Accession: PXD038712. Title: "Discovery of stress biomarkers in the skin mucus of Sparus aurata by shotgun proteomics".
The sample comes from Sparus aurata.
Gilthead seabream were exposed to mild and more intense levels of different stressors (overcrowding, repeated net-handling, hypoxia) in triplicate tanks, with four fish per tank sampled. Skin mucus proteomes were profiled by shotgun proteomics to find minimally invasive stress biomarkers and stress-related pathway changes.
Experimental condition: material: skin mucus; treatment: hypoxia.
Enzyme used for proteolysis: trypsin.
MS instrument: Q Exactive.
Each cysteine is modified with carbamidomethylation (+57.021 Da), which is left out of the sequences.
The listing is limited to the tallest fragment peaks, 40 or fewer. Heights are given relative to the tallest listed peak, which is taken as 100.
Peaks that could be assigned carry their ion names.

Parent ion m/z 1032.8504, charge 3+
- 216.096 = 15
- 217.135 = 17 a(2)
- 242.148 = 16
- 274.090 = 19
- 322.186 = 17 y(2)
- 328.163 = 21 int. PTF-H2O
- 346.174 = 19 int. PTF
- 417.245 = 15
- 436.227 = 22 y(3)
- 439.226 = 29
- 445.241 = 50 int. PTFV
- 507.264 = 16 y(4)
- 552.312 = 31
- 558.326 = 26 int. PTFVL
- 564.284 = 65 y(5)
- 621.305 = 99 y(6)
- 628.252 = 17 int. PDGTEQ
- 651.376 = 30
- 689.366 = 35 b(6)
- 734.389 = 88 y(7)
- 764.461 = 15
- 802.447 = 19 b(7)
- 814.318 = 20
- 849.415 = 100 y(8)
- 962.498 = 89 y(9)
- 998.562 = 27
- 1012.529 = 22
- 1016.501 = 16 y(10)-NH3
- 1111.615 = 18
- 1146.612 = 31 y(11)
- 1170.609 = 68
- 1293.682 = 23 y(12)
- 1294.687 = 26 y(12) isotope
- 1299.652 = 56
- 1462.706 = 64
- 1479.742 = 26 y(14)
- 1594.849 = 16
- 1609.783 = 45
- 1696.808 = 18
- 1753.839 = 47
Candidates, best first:
1. MLPTFVLSTPDGTEQGEFLALDLGGANFR (0.90)
Mods: none
Calculated monoisotopic mass: 3095.5274 Da
Error: +0.6 ppm
Backbone bonds with an ion: 13 of 28
Organism: Sparus aurata
Neutral mass: 3095.529 Da
Stretches of unproven order: M1-V6, S8-Q15, G16-E17, L19-A20, F28-R29